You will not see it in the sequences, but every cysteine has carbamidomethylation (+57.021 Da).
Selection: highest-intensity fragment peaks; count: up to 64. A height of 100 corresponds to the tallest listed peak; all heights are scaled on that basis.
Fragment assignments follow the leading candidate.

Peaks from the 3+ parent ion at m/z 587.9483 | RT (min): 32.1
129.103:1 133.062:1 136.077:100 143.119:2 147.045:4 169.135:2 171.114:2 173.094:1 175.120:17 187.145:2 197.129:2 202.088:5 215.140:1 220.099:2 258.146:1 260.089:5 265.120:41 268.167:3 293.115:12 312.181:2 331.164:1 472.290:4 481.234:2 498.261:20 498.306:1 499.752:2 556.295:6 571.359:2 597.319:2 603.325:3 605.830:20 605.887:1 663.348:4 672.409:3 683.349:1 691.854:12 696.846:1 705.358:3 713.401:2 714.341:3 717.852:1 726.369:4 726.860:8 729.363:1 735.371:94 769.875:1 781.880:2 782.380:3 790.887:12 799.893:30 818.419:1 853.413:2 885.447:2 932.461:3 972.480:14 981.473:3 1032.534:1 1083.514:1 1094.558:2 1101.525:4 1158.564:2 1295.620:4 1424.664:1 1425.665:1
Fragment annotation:
136.077: imm(Y)
735.371: y12²⁺
265.120: a2
799.893: y13²⁺
605.830: y9²⁺
498.261: y3
175.120: y1
691.854: y11²⁺
293.115: b2
790.887: y13-H2O²⁺
726.860: y12-NH3²⁺
556.295: y8²⁺
260.089: int. SGD
663.348: y10²⁺
726.369: y12-H2O²⁺
714.341: y5
981.473: y7-NH3
1094.558: y8-NH3
499.752: y7²⁺
853.413: y6-NH3
312.181: y2
481.234: y3-NH3
597.319: y9-NH3²⁺
Plausible peptides: {"YESGDVLQRTDWHR": 0.99}
Formula: C76H112N24O25
Theoretical neutral mass: 1760.8230 Da
Share of listed intensity explained: 81%
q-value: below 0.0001
Protein: Single-stranded DNA-binding protein, mitochondrial (LOC113508427, A0A7E5X262)
Taxon: Trichoplusia ni
Precursor neutral mass: 1760.823 Da

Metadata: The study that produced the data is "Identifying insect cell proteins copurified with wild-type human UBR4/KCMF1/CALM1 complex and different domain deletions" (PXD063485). Biological source: Trichoplusia ni. Recorded for this sample: strain: High Five cells; material: purified recombinant human UBR4/KCMF1/CALM1 complex with copurified insect proteins; extract: HisTrap affinity and size-exclusion purification. Digestion protease: trypsin. The measurements used Orbitrap Exploris 480 as the mass spectrometer and HCD for fragmentation.